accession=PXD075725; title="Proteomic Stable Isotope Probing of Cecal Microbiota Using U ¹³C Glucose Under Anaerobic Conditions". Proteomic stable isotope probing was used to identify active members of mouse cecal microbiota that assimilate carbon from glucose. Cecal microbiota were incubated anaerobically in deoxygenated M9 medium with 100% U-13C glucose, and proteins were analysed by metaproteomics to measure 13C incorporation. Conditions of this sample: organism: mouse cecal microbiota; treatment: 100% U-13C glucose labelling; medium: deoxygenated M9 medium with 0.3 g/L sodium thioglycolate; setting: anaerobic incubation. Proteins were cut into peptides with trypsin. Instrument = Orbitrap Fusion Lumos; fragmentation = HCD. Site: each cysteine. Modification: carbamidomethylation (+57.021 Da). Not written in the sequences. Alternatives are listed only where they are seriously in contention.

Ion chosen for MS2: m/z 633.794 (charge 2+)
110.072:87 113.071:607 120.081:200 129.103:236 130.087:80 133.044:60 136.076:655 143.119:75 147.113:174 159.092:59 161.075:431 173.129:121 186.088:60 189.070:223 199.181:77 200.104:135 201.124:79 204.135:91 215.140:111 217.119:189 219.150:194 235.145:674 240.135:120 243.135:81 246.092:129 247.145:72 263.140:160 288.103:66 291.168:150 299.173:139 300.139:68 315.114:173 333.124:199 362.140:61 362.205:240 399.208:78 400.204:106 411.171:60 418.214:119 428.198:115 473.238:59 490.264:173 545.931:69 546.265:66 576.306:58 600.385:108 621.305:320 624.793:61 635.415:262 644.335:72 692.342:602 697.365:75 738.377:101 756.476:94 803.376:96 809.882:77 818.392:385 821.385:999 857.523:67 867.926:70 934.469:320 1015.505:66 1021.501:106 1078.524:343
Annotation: 129.103: y1-H2O, 130.087: y1-NH3, 147.113: y1, 161.075: a2, 173.129: internal SI-CO, 189.070: b2, 200.104: internal QA, 201.124: internal SI, 215.140: internal IE-CO, 217.119: y2-NH3, 243.135: internal IE, 246.092: b3, 291.168: y3, 315.114: b4-H2O, 333.124: b4, 362.205: y4, 428.198: b5-H2O, 473.238: y5-NH3, 490.264: y5, 621.305: y6, 624.793: precursor-H2O^2, 692.342: y7, 803.376: y8-H2O, 821.385: y8, 934.469: y9, 1021.501: y10, 1078.524: y11
Assignment: GMGSIEAMQAGSK
ID confidence: 99%
Monoisotopic mass: 1265.5744 Da
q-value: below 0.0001
Precursor neutral mass: 1265.573 Da